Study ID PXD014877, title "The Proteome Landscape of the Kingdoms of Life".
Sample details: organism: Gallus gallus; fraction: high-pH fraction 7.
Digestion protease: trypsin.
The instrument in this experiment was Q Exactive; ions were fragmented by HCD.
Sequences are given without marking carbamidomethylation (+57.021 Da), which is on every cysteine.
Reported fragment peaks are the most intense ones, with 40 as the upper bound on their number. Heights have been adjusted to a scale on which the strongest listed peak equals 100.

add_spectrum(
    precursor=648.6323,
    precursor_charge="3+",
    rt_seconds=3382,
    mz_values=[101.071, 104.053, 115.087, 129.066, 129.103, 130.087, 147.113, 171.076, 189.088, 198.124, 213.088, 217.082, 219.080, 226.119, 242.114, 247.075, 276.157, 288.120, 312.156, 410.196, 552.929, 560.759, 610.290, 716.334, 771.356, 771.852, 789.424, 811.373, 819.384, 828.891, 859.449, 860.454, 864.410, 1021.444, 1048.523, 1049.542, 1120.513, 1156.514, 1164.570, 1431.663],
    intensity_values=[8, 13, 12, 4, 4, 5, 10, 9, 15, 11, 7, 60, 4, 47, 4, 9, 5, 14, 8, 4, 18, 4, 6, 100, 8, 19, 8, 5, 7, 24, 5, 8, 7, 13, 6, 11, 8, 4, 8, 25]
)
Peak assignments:
101.071 immonium Q
129.103 y1-H2O
130.087 y1-NH3
147.113 y1
189.088 a2
198.124 internal PQ-CO
213.088 internal PD
217.082 b2
226.119 internal PQ
276.157 y2
288.120 b3
312.156 internal PDV
410.196 y6^2+
552.929 y14^3+
560.759 y9^2+
610.290 b6
716.334 y12^2+
771.356 y13-H2O^2+
771.852 y13-NH3^2+
819.384 y6
828.891 y14^2+
864.410 y15^2+
1021.444 y8
1120.513 y9
1431.663 y12
Likeliest peptide: TDAPQPDVVSDEREEEK
Estimated confidence: 0.99
Mods: none
Chemical formula: C79H126N22O35
Bonds covered: 9 of 16
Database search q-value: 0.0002
Order not fixed by the main ion series: T1-D2, P4-Q5, D7-V8, S10-D11, E12-E15